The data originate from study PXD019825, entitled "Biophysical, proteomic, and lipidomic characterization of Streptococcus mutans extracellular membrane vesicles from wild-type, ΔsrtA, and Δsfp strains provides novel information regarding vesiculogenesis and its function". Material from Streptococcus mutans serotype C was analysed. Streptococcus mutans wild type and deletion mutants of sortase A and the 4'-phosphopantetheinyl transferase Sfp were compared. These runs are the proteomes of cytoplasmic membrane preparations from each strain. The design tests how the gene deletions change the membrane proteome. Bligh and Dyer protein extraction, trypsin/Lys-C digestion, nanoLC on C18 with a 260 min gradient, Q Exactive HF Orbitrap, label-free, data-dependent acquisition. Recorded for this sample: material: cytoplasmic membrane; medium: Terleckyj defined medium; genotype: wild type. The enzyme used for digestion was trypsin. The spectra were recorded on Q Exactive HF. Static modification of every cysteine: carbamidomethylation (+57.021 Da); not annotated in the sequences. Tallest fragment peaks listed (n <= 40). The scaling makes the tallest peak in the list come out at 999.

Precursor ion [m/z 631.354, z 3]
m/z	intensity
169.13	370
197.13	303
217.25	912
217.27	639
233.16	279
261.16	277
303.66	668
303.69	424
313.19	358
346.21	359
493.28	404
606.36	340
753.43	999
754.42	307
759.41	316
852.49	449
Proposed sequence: LAQVLDETGIVFLFAQK - 90%
Share of listed intensity explained: 39%
Cleavages seen: 6 of 16
Protein match: Anthranilate phosphoribosyltransferase (trpD, Q8DVF6)
Residues: 137-153
Protein's organism: Streptococcus mutans
Residues whose order the peaks leave open: L1-Q3, V4-I10, A15-K17
Interpreted peaks:
- 753.43: y6
- 852.49: y7
- 493.28: y4
- 346.21: y3
- 313.19: b3
- 606.36: y5